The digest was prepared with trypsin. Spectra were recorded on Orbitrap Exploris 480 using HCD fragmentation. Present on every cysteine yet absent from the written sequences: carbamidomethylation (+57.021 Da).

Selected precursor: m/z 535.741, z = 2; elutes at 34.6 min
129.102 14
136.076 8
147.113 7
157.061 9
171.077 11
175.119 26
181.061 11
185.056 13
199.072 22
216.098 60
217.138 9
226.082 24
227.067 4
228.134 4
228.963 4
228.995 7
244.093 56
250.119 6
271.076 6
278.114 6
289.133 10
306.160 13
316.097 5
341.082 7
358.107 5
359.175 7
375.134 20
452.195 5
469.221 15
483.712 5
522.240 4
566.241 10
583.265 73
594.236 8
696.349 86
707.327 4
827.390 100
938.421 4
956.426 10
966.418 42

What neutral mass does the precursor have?
The value is 1069.467 Da, the product of (m/z − 1.00728) and 2.

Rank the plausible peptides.
NEMINYMR
Assignment confidence: high, 99%

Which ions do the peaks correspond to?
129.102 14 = ?
136.076 8 = Y immonium
147.113 7 = ?
157.061 9 = ?
171.077 11 = ?
175.119 26 = y1
181.061 11 = ?
185.056 13 = ?
199.072 22 = ?
216.098 60 = a2
217.138 9 = ?
226.082 24 = b2-H2O
227.067 4 = b2-NH3
228.134 4 = int(IN)
228.963 4 = ?
228.995 7 = ?
244.093 56 = b2
250.119 6 = int(NY-CO)
271.076 6 = ?
278.114 6 = int(NY)
289.133 10 = y2-NH3
306.160 13 = y2
316.097 5 = ?
341.082 7 = ?
358.107 5 = b3-NH3
359.175 7 = int(MIN)
375.134 20 = b3
452.195 5 = y3-NH3
469.221 15 = y3
483.712 5 = ?
522.240 4 = int(MINY)
566.241 10 = y4-NH3
583.265 73 = y4
594.236 8 = ?
696.349 86 = y5
707.327 4 = ?
827.390 100 = y6
938.421 4 = y7-H2O
956.426 10 = y7
966.418 42 = ?